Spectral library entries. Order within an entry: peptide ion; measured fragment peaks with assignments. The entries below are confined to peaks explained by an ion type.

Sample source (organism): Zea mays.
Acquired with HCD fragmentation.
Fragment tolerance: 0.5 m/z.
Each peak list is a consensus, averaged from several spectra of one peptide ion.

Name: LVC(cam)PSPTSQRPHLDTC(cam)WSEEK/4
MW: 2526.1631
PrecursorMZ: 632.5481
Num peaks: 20
185.15 59 a2
213.23 20 b2
258.16 21 y2-H2O
276.23 11 y2
345.20 28 a3
492.33 17 y4
658.02 72 y16 3+
678.44 11 y5
680.82 18 b12 2+
687.11 31 y17 3+
719.28 27 y18 3+
772.65 72 y19 3+
834.57 12 y13-H2O 2+
887.14 22 y14 2+
937.74 24 y15 2+
939.50 14 y7
940.56 11 y7 iso1
986.25 100 y16 2+
1029.80 37 y17 2+
1078.28 14 y18 2+
Match probability: 99%

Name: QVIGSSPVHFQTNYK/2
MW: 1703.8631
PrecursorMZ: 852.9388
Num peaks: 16
324.20 55 b3-NH3
381.28 75 b4-NH3
653.44 52 y5
783.48 16 y6-NH3
800.54 79 y6
937.54 100 y7
938.54 40 y7 iso1
1035.55 20 b10-NH3
1036.57 31 y8
1116.57 18 y9-NH3
1133.63 99 y9
1134.60 67 y9 iso1
1220.69 34 y10
1307.75 26 y11
1364.81 81 y12
1365.77 40 y12 iso1
Match probability: 99%

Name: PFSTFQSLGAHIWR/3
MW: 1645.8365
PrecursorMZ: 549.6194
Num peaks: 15
332.08 14 b3
361.14 45 y2
415.14 11 b4-H2O
474.24 34 y3
580.26 9 b5
611.33 43 y4
658.45 13 y11 2+
682.35 24 y5
775.54 15 y13 2+
777.36 8 b7-H2O
852.44 48 y7
939.49 100 y8
940.45 51 y8 iso1
1214.54 12 y10
1215.59 11 y10 iso1
Match probability: 99%

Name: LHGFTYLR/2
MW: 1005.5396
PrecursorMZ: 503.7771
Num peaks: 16
175.16 12 y1
223.19 14 a2
234.19 18 b2-NH3
251.22 37 b2
288.22 3 y2
447.38 48 y7 2+
451.31 5 y3
552.43 7 y4
553.42 2 y4 iso1
699.48 13 y5
719.49 2 b6
739.50 3 y6-NH3
756.53 100 y6
757.51 28 y6 iso1
893.58 3 y7
894.55 1 y7 iso1
Match probability: 99%

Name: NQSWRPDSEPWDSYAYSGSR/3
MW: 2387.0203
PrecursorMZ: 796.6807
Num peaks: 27
135.97 33 Imm-Y
159.02 22 Imm-W
226.16 19 b2-NH3
243.11 26 b2
406.25 25 y4
569.35 73 y5
570.29 19 y5 iso1
640.44 87 y6
641.46 24 y6 iso1
644.96 36 y11 2+
672.47 32 b5
784.52 19 b13-H2O 2+
803.50 37 y7
804.50 19 y7 iso1
884.46 24 b7
890.48 88 y8
891.49 31 y8 iso1
953.59 55 b8-H2O
1005.53 98 y9
1006.51 38 y9 iso1
1030.13 22 y17 2+
1073.77 85 y18 2+
1083.55 19 b9-NH3
1100.56 100 b9
1101.58 47 b9 iso1
1191.66 28 y10
1288.71 30 y11
Match probability: 99%